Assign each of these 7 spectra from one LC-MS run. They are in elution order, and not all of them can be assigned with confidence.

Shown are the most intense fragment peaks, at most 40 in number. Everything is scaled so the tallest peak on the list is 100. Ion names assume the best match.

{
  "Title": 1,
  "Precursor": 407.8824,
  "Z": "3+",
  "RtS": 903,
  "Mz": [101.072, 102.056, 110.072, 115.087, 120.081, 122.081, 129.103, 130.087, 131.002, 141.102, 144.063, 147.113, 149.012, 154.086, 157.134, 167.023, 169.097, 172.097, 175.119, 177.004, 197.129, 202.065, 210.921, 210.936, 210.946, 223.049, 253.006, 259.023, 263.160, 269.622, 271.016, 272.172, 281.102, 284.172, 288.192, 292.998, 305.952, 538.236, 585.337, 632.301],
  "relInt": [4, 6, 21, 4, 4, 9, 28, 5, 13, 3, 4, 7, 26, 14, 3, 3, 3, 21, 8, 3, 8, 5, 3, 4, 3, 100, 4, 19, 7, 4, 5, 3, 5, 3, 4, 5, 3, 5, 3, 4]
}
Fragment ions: 102.056 -> immonium E, 110.072 -> immonium H, 129.103 -> y1-18, 130.087 -> y1-17, 147.113 -> y1, 269.622 -> b4^2, 284.172 -> y2, 538.236 -> b4, 585.337 -> y5
Call: RHDEVTSLHK (likely)

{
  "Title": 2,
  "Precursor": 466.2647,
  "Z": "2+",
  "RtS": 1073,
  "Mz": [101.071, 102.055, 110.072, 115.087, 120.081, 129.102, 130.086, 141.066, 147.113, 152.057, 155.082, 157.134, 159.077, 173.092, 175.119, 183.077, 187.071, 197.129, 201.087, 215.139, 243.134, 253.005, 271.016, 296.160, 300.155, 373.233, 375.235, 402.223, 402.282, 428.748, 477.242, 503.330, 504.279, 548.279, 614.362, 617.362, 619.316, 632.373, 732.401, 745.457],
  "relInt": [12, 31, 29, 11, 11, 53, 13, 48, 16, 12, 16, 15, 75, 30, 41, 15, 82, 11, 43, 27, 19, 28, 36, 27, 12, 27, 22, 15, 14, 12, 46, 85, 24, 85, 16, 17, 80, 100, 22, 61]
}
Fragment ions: none
Call: unassigned

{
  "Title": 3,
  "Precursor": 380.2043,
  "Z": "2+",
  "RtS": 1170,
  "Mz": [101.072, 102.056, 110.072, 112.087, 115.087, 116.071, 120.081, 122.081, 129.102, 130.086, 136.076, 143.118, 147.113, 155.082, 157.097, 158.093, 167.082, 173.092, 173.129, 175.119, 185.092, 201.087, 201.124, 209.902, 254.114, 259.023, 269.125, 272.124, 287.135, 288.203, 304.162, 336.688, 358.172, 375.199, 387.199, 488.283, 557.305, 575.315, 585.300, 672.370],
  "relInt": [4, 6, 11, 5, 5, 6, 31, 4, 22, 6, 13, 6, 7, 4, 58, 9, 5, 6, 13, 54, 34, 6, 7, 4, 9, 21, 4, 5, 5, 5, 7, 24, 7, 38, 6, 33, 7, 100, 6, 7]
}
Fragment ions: 102.056 -> immonium E, 112.087 -> immonium R-17, 157.097 -> a2, 158.093 -> y1-17, 167.082 -> b2-18, 173.092 -> int. AE-28, 173.129 -> int. SL-28, 175.119 -> y1, 185.092 -> b2, 201.087 -> int. AE, 201.124 -> int. SL, 254.114 -> b3-18, 272.124 -> b3, 287.135 -> y2-17, 304.162 -> y2, 336.688 -> y6^2, 358.172 -> y3-17, 375.199 -> y3, 488.283 -> y4, 557.305 -> y5-18, 575.315 -> y5, 672.370 -> y6
Call: SPSLAER (confident)

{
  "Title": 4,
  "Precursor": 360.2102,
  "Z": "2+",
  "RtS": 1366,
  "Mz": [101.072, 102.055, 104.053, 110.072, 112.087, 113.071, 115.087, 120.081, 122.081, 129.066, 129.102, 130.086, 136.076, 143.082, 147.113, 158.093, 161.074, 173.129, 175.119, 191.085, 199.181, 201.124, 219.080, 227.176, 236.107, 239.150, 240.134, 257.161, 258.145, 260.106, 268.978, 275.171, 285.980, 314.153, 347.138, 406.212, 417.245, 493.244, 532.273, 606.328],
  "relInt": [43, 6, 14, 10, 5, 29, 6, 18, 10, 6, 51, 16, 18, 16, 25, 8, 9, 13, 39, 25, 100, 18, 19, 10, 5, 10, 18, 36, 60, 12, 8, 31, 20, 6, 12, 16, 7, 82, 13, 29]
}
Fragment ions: 101.072 -> int. AG-28, 104.053 -> immonium M, 129.066 -> int. AG, 129.102 -> y1-18, 130.086 -> y1-17, 147.113 -> y1, 173.129 -> int. LS-28, 191.085 -> int. SM-28, 199.181 -> a2, 201.124 -> int. LS, 219.080 -> int. SM, 227.176 -> b2, 257.161 -> y3-18, 258.145 -> y3-17, 260.106 -> int. MAG, 275.171 -> y3, 347.138 -> int. SMAG, 406.212 -> y4, 493.244 -> y5, 606.328 -> y6
Call: LLSMAGK (probable)

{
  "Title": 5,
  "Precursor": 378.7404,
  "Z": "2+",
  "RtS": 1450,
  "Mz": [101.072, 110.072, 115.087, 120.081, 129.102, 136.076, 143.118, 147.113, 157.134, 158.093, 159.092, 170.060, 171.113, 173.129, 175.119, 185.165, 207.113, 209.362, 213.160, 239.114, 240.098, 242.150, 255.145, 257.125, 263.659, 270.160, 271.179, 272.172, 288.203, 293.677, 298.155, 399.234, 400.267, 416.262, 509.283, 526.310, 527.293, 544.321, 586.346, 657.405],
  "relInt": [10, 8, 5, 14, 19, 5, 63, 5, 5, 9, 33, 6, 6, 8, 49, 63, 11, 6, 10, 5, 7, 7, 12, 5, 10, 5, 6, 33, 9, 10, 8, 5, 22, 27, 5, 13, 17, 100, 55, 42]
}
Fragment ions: 101.072 -> immonium Q, 143.118 -> int. GL-28, 158.093 -> y1-17, 171.113 -> int. GL, 175.119 -> y1, 185.165 -> a2, 213.160 -> b2, 242.150 -> int. IQ, 257.125 -> int. QAG, 271.179 -> y2-17, 288.203 -> y2, 399.234 -> y4-17, 416.262 -> y4, 527.293 -> y5-17, 544.321 -> y5, 657.405 -> y6
Call: VIQAGLR (probable)
Source protein: Ion transport domain-containing protein (BOX15_Mlig002827g2, A0A267F4V0) | Protein's organism: Macrostomum lignano

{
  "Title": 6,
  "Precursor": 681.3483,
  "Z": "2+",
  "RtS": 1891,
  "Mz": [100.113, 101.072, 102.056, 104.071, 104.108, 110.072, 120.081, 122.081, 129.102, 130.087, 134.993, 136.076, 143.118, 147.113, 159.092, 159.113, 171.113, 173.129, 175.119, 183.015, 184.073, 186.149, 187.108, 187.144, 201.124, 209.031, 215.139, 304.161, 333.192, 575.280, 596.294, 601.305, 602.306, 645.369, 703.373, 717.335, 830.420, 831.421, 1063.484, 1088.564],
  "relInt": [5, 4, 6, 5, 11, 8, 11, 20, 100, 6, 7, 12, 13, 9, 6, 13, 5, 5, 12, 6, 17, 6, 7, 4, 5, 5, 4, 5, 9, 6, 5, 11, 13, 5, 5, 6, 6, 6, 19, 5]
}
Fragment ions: 102.056 -> immonium E, 159.113 -> a2, 175.119 -> y1, 187.108 -> b2, 304.161 -> y2, 575.280 -> y5, 703.373 -> y6
Call: SVEETLKAAEER (likely)

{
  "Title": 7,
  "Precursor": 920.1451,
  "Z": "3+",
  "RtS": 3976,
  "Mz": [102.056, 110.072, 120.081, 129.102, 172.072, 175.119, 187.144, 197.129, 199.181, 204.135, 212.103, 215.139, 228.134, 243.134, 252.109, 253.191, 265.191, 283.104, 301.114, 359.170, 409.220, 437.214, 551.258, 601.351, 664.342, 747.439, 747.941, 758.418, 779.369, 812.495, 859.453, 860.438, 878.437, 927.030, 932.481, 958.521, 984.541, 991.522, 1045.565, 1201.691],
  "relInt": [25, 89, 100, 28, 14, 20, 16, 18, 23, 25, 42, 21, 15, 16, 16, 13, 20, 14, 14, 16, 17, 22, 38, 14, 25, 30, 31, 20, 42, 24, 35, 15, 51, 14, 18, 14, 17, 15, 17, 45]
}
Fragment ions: none
Call: no reliable match

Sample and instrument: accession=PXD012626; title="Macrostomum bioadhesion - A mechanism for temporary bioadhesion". The sample was obtained from Macrostomum lignano. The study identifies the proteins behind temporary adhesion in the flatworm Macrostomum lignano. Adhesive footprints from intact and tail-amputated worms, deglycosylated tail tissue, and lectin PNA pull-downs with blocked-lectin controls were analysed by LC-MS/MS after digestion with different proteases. The digesting enzyme was trypsin. Run on Q Exactive, fragmented with HCD.